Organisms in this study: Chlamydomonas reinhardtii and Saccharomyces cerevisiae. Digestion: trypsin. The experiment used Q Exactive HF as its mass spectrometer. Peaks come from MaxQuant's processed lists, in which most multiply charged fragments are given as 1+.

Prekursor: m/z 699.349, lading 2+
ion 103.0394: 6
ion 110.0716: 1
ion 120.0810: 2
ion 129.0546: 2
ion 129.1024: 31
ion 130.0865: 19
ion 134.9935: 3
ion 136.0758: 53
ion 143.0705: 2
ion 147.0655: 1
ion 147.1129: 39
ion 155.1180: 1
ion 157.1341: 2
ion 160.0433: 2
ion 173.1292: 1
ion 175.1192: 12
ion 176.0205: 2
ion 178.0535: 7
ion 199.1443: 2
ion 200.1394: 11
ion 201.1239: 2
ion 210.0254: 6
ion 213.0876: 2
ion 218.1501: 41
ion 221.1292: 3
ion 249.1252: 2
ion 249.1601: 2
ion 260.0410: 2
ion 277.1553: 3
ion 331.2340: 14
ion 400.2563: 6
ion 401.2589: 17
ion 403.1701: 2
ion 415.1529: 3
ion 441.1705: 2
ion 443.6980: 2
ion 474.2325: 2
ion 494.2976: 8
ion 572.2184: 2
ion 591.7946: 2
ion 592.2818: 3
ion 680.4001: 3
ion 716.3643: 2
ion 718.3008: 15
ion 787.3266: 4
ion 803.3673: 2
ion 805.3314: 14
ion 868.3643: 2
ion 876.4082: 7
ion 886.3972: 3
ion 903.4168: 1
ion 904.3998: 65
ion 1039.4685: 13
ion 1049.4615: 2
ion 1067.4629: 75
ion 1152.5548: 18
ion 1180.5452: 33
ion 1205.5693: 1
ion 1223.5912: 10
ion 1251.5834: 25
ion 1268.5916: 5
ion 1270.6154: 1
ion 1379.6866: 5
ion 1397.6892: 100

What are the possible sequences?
{"[+42.0106]-STSREDSVYLAK": "99%"}

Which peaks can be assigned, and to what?
129.1024 is y(1)-18, 130.0865 is y(1)-17, 136.0758 is Imm-Y, 147.1129 is y(1), 200.1394 is y(2)-18, 201.1239 is y(2)-17, 213.0876 is b(2)-18, 218.1501 is y(2), 249.1601 is int. YL-28, 277.1553 is int. YL, 331.2340 is y(3), 403.1701 is b(7)^2, 443.6980 is b(8)-18^2, 474.2325 is b(4), 494.2976 is y(4), 680.4001 is y(6), 718.3008 is b(6), 787.3266 is b(7)-18, 805.3314 is b(7), 876.4082 is a(8), 886.3972 is b(8)-18, 904.3998 is b(8), 1039.4685 is a(9), 1049.4615 is b(9)-18, 1067.4629 is b(9), 1152.5548 is a(10), 1180.5452 is b(10), 1223.5912 is a(11), 1251.5834 is b(11), 1397.6892 is p

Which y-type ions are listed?
y1, y2, y3, y4 and y6.